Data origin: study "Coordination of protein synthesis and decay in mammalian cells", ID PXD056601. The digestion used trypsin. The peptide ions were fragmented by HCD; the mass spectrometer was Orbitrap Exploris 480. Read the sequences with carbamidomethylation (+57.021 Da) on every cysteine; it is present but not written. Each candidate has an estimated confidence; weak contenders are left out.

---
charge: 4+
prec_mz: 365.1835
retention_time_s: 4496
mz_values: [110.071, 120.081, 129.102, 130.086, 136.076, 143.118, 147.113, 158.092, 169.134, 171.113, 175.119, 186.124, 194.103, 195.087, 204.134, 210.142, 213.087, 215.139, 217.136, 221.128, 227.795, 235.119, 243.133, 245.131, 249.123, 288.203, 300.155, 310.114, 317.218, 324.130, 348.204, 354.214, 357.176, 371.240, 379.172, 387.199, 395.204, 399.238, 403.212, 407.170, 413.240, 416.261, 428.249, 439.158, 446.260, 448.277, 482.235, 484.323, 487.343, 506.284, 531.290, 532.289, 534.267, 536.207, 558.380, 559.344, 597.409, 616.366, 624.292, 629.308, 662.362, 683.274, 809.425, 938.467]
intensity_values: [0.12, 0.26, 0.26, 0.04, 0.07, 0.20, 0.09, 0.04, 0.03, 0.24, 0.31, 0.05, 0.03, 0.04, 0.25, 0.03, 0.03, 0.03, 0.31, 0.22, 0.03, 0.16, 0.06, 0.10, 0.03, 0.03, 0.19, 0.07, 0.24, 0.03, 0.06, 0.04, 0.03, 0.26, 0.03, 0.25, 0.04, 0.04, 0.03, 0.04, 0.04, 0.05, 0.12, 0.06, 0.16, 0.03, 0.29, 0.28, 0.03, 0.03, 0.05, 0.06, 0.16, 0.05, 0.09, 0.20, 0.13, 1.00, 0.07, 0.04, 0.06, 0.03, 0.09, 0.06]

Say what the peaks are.
imm. H at 110.071, imm. F at 120.081, y1-NH3 at 158.092, y1 at 175.119, y3++ at 194.103, y3 at 387.199, y4 at 534.267, y10++ at 624.292, y5 at 662.362, y6 at 809.425, y7 at 938.467

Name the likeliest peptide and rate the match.
- LPDGHEFKFPN(deam)R - firm

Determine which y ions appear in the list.
y1, y3, y4, y5, y6, y7 and y10.

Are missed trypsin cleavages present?
The chain stayed uncut after K8, which makes 1.

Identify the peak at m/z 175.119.
Identity of m/z 175.119: y1 - the last residue (R), charge 1+.

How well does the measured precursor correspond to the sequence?
The error is -3.4 ppm relative to the theoretical m/z of 365.1848.